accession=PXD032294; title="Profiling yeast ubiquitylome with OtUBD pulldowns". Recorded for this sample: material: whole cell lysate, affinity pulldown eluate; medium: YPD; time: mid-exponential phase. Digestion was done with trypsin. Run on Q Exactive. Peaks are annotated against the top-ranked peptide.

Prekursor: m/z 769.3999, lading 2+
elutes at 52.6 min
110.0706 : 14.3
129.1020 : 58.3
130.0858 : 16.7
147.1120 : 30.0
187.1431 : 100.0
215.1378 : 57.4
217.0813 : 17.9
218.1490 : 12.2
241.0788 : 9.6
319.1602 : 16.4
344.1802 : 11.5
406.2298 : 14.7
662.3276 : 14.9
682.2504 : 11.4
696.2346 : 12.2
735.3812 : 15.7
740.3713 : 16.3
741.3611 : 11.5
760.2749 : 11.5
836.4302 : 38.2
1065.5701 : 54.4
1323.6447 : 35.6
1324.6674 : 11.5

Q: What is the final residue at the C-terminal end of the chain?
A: K = lysine.

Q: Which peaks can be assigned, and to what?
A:
147.1120 → y1
218.1490 → y2
406.2298 → y4
735.3812 → y7
836.4302 → y8
1065.5701 → y10
1323.6447 → y12
662.3276 → y12++
215.1378 → b2
344.1802 → b3
129.1020 → y1-H2O
130.0858 → y1-NH3
187.1431 → a2

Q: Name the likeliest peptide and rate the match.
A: TLEETKTELSSTAK
Match confidence: almost certain, 99%